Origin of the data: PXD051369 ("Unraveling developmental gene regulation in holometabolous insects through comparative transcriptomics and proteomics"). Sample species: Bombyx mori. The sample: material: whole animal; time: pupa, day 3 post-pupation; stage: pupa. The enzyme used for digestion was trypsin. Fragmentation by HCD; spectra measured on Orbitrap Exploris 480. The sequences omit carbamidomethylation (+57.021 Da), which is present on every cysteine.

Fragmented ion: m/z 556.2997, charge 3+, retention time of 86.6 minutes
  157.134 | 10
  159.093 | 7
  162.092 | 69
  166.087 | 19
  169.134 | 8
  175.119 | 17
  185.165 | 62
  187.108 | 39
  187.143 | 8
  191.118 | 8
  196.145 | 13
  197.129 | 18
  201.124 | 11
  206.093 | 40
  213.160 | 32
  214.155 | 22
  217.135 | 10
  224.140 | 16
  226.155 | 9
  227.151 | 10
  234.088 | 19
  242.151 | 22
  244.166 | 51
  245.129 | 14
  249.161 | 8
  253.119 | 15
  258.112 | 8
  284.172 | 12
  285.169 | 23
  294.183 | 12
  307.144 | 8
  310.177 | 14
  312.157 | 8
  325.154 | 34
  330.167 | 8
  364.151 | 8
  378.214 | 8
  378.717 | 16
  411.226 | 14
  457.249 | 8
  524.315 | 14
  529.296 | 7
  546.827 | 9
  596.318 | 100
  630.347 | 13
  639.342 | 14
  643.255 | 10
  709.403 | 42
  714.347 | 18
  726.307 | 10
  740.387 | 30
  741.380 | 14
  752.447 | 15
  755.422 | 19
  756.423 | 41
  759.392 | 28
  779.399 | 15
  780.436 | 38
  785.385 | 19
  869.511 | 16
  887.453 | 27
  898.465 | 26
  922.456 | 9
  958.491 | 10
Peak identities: 310.177 = y2 +YK, 411.226 = y3 +T, 524.315 = y4 +L, 639.342 = y5 +D, 740.387 = y6 +T, 887.453 = y7 +F, 958.491 = y8 +A, 285.169 = b2 +RQ, 596.318 = b5 +PVD, 709.403 = b6 +L, 780.436 = b7 +A, 752.447 = a7, 312.157 = int(PVD), 330.167 = int(TDL), 364.151 = int(FTD)
Sequence: RQPVDLAFTDLTYK (prob. 0.99)
Modifications: none
Formula: C76H119N19O23
Precursor mass error: +2.8 ppm
Matched intensity: 28%
Cleavages seen: 9 of 13